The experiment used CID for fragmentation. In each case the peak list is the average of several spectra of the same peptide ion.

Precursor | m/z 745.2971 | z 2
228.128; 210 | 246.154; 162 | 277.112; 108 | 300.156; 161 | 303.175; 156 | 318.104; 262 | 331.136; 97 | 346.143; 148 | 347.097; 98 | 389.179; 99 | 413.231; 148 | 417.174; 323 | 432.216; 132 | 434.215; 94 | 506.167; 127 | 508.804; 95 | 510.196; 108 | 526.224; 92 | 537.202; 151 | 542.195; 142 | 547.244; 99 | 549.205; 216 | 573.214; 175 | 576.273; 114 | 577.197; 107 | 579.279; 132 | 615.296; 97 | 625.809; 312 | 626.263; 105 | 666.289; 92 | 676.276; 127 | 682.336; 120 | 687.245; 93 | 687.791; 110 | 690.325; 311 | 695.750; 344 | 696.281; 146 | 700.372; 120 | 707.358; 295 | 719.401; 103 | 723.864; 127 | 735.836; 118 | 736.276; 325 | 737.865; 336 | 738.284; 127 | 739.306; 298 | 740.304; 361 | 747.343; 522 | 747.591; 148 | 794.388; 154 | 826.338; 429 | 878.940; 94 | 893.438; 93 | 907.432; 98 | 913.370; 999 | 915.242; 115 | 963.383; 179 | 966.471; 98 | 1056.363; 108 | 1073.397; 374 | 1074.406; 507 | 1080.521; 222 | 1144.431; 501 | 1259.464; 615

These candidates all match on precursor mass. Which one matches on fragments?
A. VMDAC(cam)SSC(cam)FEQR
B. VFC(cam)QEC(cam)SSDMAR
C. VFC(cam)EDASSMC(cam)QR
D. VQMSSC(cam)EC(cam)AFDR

VMDAC(cam)SSC(cam)FEQR (A).

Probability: 99%
Fragment ions:
913.37  y7
1259.46  y10
1144.43  y9
826.34  y6
1073.40  y8
695.75  y11^2
736.28  precursor-H2O^2
417.17  b4
739.31  y5
318.10  int MDA
549.21  a5
303.18  y2
537.20  y8^2
432.22  y3
579.28  y4
277.11  int FE
1056.36  y8-NH3
577.20  b5
389.18  a4
347.10  int DAC(cam)
687.25  y11-NH3^2